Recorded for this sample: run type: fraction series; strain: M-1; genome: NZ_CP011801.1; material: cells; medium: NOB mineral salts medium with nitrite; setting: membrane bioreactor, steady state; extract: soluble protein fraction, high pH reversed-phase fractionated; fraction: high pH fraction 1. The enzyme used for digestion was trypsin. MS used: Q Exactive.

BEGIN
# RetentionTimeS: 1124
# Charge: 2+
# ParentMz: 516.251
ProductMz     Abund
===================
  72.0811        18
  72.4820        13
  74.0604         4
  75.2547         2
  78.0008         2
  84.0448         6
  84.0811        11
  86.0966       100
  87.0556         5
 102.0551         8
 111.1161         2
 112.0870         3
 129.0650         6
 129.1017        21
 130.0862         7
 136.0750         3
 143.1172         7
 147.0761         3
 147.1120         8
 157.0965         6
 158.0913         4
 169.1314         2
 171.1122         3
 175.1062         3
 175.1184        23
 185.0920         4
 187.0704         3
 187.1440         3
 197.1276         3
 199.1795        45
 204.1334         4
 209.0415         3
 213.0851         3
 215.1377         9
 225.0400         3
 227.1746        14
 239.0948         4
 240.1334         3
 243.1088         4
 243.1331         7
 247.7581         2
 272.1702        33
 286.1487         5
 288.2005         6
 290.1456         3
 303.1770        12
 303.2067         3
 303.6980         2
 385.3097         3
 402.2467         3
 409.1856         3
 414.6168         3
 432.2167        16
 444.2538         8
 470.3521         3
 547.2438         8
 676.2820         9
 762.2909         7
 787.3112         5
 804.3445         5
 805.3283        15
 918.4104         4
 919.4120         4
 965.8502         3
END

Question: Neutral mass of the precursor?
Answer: Result 1030.487 Da; calc: (m/z − 1.00728) × 2.

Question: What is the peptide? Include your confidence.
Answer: {"LLEEN(+0.98)EQR": "very high, 99%"}

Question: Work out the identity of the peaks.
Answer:
m/z 84.04: imm(E-H2O)
m/z 86.10: imm(L/I)
m/z 102.06: imm(E)
m/z 112.09: imm(R-NH3)
m/z 158.09: y1-NH3
m/z 175.12: y1
m/z 199.18: a2
m/z 215.14: internal LE-CO
m/z 227.17: b2
m/z 243.13: internal LE
m/z 286.15: y2-NH3
m/z 303.18: y2
m/z 432.22: y3
m/z 547.24: y4
m/z 676.28: y5
m/z 787.31: y6-H2O
m/z 805.33: y6
m/z 918.41: y7
m/z 919.41: y7 isotope